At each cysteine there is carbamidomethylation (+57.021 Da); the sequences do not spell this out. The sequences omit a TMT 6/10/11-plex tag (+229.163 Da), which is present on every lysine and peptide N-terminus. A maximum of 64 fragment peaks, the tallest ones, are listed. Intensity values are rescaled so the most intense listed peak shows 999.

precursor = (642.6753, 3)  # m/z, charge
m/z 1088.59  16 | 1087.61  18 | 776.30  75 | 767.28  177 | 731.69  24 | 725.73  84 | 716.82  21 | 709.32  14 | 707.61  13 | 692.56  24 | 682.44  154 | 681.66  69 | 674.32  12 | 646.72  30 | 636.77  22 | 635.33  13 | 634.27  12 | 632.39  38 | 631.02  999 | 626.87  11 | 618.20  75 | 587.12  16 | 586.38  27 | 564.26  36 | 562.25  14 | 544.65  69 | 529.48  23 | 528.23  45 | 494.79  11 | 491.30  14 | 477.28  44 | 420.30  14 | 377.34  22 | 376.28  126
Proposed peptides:
- TYTFDMVFGASTK [very likely]
Mods: only the fixed ones | Monoisotopic mass: 1925.0010 Da | Share of listed intensity explained: 23% | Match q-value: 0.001 | Observed mass: 1925.004 Da
Assignments:
376.28	y1
377.34	y1 isotope
477.28	y2
564.26	y3
636.77	prec-H2O+++
692.56	y5
725.73	b11++
767.28	b12-H2O++ or b12-NH3++
1087.61	b7

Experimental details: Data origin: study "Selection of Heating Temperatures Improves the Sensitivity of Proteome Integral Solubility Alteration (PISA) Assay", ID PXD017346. organism=Homo sapiens. Sample details: material: cell line lysate. The digestion used trypsin. Fragmentation by CID; spectra measured on Orbitrap Fusion. The fragment scans are low resolution (about ±0.5 m/z).